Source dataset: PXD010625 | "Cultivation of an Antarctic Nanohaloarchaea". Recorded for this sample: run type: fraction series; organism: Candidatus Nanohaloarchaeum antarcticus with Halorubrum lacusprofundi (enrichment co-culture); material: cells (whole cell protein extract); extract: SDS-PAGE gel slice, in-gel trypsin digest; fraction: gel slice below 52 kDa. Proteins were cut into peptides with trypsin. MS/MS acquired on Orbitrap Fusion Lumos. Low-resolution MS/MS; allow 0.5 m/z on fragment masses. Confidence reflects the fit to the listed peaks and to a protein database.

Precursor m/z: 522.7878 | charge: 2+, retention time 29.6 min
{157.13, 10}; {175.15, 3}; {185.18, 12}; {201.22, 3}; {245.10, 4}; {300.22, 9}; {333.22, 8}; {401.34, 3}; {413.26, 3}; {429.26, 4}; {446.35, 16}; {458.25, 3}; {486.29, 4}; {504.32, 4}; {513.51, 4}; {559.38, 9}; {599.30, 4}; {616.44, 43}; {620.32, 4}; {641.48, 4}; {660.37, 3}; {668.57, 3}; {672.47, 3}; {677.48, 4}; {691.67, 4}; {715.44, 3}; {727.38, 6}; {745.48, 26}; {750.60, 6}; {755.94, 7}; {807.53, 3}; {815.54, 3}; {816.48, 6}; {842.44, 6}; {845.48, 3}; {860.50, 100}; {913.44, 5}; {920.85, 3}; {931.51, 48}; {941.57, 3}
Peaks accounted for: 175.15 (y1 +R), 333.22 (y3 +SA), 446.35 (y4 +L), 559.38 (y5 +L), 616.44 (y6 +G), 745.48 (y7 +E), 860.50 (y8 +D), 931.51 (y9 +A), 185.18 (b2 +LA), 300.22 (b3 +D), 486.29 (b5 +EG), 599.30 (b6 +L), 727.38 (y7-H2O), 842.44 (y8-H2O), 913.44 (y9-H2O), 401.34 (a4), 458.25 (a5), 157.13 (y1-H2O or a2)
Interpretation: LADEGLLSAR
Conf.: near certain, 99%
Mods: none; Formula: C44H77N13O16; Calculated monoisotopic mass: 1043.5611 Da; Precursor mass error: -0.1 ppm; Bond coverage: 8 of 9; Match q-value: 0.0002; Order not shown by the fragments: S8-A9